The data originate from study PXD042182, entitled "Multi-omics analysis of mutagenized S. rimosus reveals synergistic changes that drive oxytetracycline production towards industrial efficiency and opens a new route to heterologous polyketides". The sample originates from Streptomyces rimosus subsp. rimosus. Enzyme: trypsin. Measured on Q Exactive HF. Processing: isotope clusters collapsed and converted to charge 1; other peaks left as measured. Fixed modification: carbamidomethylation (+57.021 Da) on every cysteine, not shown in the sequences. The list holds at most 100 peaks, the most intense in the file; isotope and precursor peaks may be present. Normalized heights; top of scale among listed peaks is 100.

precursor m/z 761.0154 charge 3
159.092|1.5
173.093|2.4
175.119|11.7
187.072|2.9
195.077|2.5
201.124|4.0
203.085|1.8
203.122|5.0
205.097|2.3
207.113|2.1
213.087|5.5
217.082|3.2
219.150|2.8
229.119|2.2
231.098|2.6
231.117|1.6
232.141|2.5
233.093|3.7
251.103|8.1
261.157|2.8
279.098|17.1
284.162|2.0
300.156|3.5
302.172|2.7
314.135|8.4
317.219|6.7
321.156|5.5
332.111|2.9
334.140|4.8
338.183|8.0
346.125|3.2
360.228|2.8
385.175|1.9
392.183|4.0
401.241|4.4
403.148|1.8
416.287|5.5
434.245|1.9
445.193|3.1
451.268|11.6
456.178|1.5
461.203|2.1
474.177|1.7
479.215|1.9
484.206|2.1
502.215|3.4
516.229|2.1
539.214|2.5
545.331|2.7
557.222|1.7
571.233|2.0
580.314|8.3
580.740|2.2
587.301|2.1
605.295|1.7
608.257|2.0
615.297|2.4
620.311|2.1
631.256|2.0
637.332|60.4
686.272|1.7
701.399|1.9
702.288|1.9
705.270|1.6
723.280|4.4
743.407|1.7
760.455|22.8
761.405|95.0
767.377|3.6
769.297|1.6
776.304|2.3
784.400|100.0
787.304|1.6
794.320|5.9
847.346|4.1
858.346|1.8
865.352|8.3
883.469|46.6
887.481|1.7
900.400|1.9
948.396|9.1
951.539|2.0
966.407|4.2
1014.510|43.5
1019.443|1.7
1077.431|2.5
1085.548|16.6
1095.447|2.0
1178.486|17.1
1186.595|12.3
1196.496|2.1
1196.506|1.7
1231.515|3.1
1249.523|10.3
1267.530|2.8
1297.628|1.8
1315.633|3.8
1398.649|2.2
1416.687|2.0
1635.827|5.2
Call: YDLSEDAATETAMVFGELYR
Confidence in the match: 99%
Mods: none; Molecular formula: C100H149N23O36S; Theoretical neutral mass: 2280.0256 Da; Precursor error: -0.6 ppm; Intensity explained: 68%; Bonds covered: 18 of 19; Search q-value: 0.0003; Protein: General stress protein 16U (yceD5, A0ABY3Z090); Location: 143-162; Precursor neutral mass: 2280.024 Da
Peak labels:
y_1	175.119
y_2	338.183
y_3	451.268
y_4	580.314
y_5	637.332
y_6	784.400
y_7	883.469
y_8	1014.510
y_9	1085.548
y_10	1186.595
y_11	1315.633
y_12	1416.687
b_2	279.098
b_3	392.183
b_4	479.215
b_5	608.257
b_6	723.280
b_7	794.320
b_8	865.352
b_9	966.407
b_10	1095.447
b_11	1196.496
b_12	1267.530
y_2-17	321.156
y_3-17	434.245
y_5-17	620.311
y_6-17	767.377
y_11-18	1297.628
b_4-18	461.203
b_6-18	705.270
b_7-18	776.304
b_8-18	847.346
b_9-18	948.396
b_10-18	1077.431
b_11-18	1178.486
b_12-18	1249.523
a_2	251.103
internal-AT	173.093
internal-DA	187.072
internal-LS	201.124
internal-AM	203.085
internal-MV-28	203.122
internal-FG	205.097
internal-TE-18	213.087
internal-SE	217.082
internal-DL	229.119
internal-TE	231.098
internal-MV	231.117
internal-GEL	300.156
internal-SED	332.111
internal-FGE	334.140
internal-SEDA	403.148
internal-DLSE	445.193